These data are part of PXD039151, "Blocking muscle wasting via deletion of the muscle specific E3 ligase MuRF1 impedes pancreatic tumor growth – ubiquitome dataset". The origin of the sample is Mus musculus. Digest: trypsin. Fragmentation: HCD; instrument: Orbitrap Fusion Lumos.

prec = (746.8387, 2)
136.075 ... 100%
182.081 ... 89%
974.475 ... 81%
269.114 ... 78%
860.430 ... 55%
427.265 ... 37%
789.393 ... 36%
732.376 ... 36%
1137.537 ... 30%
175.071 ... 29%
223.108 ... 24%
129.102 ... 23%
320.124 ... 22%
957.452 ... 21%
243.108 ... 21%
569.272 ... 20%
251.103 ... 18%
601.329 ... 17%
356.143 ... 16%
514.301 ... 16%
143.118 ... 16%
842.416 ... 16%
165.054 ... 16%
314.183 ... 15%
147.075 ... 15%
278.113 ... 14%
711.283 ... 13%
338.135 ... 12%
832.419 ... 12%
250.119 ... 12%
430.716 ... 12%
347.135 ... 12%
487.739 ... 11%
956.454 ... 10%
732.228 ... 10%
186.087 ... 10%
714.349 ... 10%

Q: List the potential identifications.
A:
* K(+114.04)ALSSMGANYSSY | confident, 99%

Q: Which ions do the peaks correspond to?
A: 136.075 Y immonium, 147.075 int. SS-CO, 175.071 int. SS, 182.081 y_1, 186.087 int. AN, 243.108 int. GAN, 250.119 int. NY-CO, 251.103 y_2-H2O, 269.114 y_2, 278.113 int. NY, 314.183 b_2, 338.135 y_3-H2O, 356.143 y_3, 427.265 b_3, 430.716 b_8++, 487.739 b_9++, 514.301 b_4, 569.272 b_10++, 601.329 b_5, 714.349 b_6-H2O, 732.376 b_6, 789.393 b_7, 842.416 b_8-H2O, 860.430 b_8, 956.454 b_9-H2O, 957.452 b_9-NH3, 974.475 b_9, 1137.537 b_10

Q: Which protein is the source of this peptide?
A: Troponin T, fast skeletal muscle (Tnnt3, Q9QZ47), residues 159 to 171.

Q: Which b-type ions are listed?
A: b2, b3, b4, b5, b6, b7, b8, b9 and b10.

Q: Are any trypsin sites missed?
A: Zero.